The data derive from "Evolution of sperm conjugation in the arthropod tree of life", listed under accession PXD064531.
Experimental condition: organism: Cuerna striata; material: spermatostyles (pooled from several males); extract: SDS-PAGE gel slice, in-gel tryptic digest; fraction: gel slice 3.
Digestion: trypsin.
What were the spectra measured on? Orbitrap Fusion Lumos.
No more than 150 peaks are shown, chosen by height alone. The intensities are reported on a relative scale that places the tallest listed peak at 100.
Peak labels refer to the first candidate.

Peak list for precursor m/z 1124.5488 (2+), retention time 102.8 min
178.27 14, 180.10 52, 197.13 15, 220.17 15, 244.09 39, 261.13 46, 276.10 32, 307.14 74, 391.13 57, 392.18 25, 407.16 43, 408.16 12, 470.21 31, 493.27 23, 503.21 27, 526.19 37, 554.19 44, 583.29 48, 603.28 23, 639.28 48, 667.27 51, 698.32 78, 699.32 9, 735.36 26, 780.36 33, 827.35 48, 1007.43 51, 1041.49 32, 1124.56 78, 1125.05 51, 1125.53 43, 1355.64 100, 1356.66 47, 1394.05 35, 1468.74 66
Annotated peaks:
307.14  y(2) +C[Carbamidomethyl]K
470.21  y(3) +Y
583.29  y(4) +L
698.32  y(5) +D
827.35  y(6) +E
1041.49  y(8) +TL
1355.64  y(12)
1468.74  y(13) +I
261.13  b(2) +IM[Oxidation]
667.27  b(5) +QDY
780.36  b(6) +L
197.13  b(2)-CH4SO
639.28  a(5)
276.10  int M[Oxidation]Q
391.13  int M[Oxidation]QD
392.18  int DYL
554.19  int M[Oxidation]QDY
699.32  y(5) isotope
Proposed sequence: IM[Oxidation]QDYLIGGTVTLEDLYC[Carbamidomethyl]K
How sure: 0.99
Not ruled out: -
Modifications: oxidation on M2 and carbamidomethylation on C18; Chemical formula: C99H158N22O33S2; Monoisotopic mass: 2247.0803 Da; Error: +1.2 ppm; Share of listed intensity explained: 58%; Backbone bonds with an ion: 10 of 18; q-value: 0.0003; Neutral mass: 2247.083 Da; Order taken from the database: I1-M2, Q3-Y5, G8-V11, T12-L13, C18-K19